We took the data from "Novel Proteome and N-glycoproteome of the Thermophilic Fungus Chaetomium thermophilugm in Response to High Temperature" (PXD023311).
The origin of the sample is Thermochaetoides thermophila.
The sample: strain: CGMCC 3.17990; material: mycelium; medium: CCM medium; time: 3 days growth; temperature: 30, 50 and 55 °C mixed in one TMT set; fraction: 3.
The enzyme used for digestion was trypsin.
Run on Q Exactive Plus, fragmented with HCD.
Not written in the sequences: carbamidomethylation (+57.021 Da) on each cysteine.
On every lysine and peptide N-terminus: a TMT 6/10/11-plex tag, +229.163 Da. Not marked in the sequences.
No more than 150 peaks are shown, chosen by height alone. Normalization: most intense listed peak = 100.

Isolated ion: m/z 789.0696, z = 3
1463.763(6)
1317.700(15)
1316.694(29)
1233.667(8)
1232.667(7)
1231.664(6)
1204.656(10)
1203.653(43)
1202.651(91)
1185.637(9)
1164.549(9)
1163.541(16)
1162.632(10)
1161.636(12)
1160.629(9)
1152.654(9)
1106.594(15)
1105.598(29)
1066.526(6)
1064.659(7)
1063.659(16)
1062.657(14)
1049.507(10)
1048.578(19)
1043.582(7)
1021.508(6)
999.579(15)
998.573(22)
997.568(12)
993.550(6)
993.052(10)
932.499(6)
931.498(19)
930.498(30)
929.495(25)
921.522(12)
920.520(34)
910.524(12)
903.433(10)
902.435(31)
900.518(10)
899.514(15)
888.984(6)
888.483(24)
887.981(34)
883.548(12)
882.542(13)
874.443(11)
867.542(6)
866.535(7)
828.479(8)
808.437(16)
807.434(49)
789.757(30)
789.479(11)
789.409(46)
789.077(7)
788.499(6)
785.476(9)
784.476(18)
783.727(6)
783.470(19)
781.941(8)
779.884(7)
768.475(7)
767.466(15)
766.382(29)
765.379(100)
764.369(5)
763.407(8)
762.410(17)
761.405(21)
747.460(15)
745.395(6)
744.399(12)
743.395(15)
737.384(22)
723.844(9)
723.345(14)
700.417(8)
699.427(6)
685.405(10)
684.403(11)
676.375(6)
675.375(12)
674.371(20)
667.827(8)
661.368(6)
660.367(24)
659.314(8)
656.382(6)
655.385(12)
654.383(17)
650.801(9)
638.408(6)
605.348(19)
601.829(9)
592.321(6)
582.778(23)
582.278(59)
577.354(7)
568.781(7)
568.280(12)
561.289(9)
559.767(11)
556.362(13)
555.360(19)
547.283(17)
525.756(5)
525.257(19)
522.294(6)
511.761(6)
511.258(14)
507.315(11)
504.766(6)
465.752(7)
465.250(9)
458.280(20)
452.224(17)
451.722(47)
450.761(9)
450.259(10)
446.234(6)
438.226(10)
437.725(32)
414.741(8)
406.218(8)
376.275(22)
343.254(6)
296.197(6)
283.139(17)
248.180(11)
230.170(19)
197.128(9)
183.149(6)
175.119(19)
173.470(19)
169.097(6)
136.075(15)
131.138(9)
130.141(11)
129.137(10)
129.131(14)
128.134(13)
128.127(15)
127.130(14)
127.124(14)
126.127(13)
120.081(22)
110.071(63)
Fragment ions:
175.119	y(1)
446.234	y(4)
547.283	y(5)
660.367	y(6)
807.434	y(7)
920.520	y(8)
1048.578	y(9)
1105.598	y(10)
1202.651	y(11)
601.829	y(11)^2
1316.694	y(12)
1463.763	y(13)
343.254	b(1)
458.280	b(2)
605.348	b(3)
765.379	b(4)
902.435	b(5)
451.722	b(5)^2
1049.507	b(6)
525.257	b(6)^2
1163.541	b(7)
582.278	b(7)^2
659.314	b(9)^2
723.345	b(10)^2
779.884	b(11)^2
650.801	b(9)-NH3^2
577.354	a(3)
737.384	a(4)
874.443	a(5)
1021.508	a(6)
283.139	int. PGQ
110.071	imm. H
120.081	imm. F
230.170	whole tag
126.127	tag reporter
127.124	tag reporter
127.130	tag reporter
128.127	tag reporter
128.134	tag reporter
129.131	tag reporter
129.137	tag reporter
130.141	tag reporter
131.138	tag reporter
452.224	b(5)^2+i
525.756	b(6)^2+i
582.778	b(7)^2+i
661.368	y(6)+i
723.844	b(10)^2+i
766.382	b(4)+i
808.437	y(7)+i
903.433	b(5)+i
921.522	y(8)+i
1106.594	y(10)+i
1164.549	b(7)+i
1203.653	y(11)+i
1204.656	y(11)+2i
1317.700	y(12)+i
First choice: LDFCHFNPGQLFLTAAER - firm, 99%
Elemental formula: C105[13C]4H162N27[15N]O29S
Matched intensity: 51%
Bonds covered: 15 of 17
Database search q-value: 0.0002
Protein: F-box domain-containing protein (CTHT_0006740, G0RYH8)
Location: 293-310
Species: Chaetomium thermophilum
Observed mass: 2364.187 Da
Order taken from the database: A15-E17